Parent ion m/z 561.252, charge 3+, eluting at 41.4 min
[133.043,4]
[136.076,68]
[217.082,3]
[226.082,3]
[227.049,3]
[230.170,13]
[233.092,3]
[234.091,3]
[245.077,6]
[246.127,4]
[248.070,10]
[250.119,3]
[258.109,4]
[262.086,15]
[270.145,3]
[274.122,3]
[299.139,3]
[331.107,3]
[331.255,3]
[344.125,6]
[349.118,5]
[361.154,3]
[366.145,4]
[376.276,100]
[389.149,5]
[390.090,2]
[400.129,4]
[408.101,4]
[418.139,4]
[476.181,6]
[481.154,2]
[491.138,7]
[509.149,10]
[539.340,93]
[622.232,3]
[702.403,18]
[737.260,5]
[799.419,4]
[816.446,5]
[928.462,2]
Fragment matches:
376.276: y1 +K(tmt)
539.340: y2 +Y
702.403: y3 +Y
816.446: y4 +N
262.086: b2 +TC(cam)
349.118: b3 +S
509.149: b4 +C(cam)
622.232: b5 +L
737.260: b6 +D
799.419: y4-NH3
928.462: y5-NH3
331.107: b3-H2O
491.138: b4-H2O
234.091: a2
481.154: a4
217.082: int DE-CO
245.077: int DE
246.127: int C(cam)L-CO
248.070: int C(cam)S
274.122: int C(cam)L
361.154: int SC(cam)L
389.149: int C(cam)LD
390.090: int C(cam)SC(cam)-H2O
408.101: int C(cam)SC(cam)
476.181: int SC(cam)LD
133.043: Imm-C(cam)
136.076: Imm-Y
230.170: cleaved tag
Potential peptides: {"TC(cam)SC(cam)LDENYYK(tmt)": "99%"}
Modifications: carbamidomethylation on C2, carbamidomethylation on C4 and a TMT 6/10/11-plex tag on K11 | Formula: C68[13C]4H109N16[15N]O25S2 | Bond coverage: 9 of 10 | Protein: Homogentisate 1,2-dioxygenase (Hgd, O09173) | Taxon: Mus musculus

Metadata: Sample species: Mus musculus. Conditions of this sample: run type: fraction series; material: liver; genotype: Hlcs floxed; time: 24 h fasted; tmt mix: eGFP-injected control and iCre-injected Hlcs liver knockout; fraction: 6. The proteins had been digested by trypsin. Instrument: Orbitrap Fusion Lumos; fragmentation: HCD.